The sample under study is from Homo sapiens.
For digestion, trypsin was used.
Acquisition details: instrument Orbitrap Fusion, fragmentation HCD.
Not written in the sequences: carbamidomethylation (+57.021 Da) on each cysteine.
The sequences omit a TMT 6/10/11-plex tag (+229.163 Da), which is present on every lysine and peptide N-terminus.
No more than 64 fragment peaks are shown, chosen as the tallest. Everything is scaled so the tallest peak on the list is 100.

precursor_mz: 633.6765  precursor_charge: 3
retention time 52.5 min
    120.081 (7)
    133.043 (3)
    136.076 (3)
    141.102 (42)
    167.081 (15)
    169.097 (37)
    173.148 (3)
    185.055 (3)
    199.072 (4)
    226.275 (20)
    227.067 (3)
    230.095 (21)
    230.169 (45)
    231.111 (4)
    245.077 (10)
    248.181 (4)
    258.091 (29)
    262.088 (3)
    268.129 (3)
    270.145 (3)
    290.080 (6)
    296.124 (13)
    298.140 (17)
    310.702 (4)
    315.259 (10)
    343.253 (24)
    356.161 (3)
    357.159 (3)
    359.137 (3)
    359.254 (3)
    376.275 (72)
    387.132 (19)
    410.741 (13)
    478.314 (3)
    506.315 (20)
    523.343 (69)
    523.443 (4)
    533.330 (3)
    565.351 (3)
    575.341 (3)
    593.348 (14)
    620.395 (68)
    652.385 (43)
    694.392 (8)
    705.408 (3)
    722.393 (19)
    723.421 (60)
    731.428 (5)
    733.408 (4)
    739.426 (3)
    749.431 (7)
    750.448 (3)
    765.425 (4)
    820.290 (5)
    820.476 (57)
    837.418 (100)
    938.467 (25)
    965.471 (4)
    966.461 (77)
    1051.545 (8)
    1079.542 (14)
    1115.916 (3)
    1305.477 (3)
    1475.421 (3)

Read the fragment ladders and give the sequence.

Charge 3+ and m/z 633.6765 put the neutral mass of the precursor at 1898.008 Da.

y ladder (C-terminus first), start = water + proton (19.018):
y1 376.275: +357.257 = K(+229.16)
y2 523.343: +147.068 = F
y3 652.385: +129.042 = E
y4 723.421: +71.036 = A
y5 820.476: +97.055 = P
From the final y ion to the full peptide (MH+): 1078.54 = a gap, left open

Reading the b ions from the N-terminus, with a proton (1.007) as the start:
b1 343.253: +342.246 = L/I with the terminal +229.16
b2 506.315: +163.062 = Y
b3 593.348: +87.033 = S
b4 722.393: +129.045 = E
b5 837.418: +115.025 = D
b6 966.461: +129.043 = E
b7 1079.542: +113.081 = L/I

Match = LYSEDELPAEFK, mass (calc.) = 1898.008 Da. Telling L from I takes more than these masses.

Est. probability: 99%
Fragment assignments:
ion	m/z
y1 +K	376.275
y2 +F	523.343
y3 +E	652.385
y4 +A	723.421
y5 +P	820.476
y5²⁺	410.741
b1 +L	343.253
b2 +Y	506.315
b3 +S	593.348
b4 +E	722.393
b5 +D	837.418
b6 +E	966.461
b7 +L	1079.542
y4-H2O	705.408
b3-H2O	575.341
a1	315.259
a3	565.351
a4	694.392
a6	938.467
a7	1051.545
PA-CO internal	141.102
PA internal	169.097
ED-H2O internal	227.067
ED internal	245.077
PAE internal	298.140
imm(F)	120.081
imm(Y)	136.076
tag ion	230.169